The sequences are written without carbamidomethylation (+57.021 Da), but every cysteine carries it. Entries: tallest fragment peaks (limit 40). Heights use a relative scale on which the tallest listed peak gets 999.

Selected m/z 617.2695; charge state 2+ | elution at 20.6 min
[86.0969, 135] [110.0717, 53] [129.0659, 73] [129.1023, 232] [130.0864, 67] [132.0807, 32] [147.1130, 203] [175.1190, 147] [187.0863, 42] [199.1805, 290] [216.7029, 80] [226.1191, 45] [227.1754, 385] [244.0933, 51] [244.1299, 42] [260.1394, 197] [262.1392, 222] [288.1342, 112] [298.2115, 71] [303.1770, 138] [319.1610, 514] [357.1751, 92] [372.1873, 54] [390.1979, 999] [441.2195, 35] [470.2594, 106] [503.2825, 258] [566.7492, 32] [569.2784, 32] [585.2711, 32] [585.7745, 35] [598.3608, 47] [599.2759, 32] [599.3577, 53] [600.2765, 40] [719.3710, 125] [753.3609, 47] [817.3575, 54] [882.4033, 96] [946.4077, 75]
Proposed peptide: TWETM(ox)QHER (0.90)
PTMs: oxidation on M5
Chemical formula: C51H76N16O18S
Calculated mass: 1232.5244 Da
Mass error: +0.0 ppm
Explained intensity: 18%
Bonds covered: 6 of 8
Species: Mus musculus
Precursor neutral mass: 1232.524 Da
Residues the ladder does not order: T4-M5, H7-E8
What each peak is: [(110.0717, "H immonium"), (175.1190, "y1+"), (260.1394, "a2+"), (288.1342, "b2+"), (441.2195, "y3+"), (566.7492, "y8++"), (569.2784, "y4+"), (585.2711, "precursor-CH4SO++"), (585.7745, "precursor-CH4SO++ M+1"), (753.3609, "y6-CH4SO+"), (817.3575, "y6+"), (882.4033, "y7-CH4SO+"), (946.4077, "y7+")]

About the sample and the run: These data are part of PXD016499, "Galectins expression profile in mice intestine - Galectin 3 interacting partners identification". The sample was taken from Mus musculus. The sample: strain: C57BL/6; material: jejunum enterocytes. The sample was digested using trypsin. Dissociation method: HCD.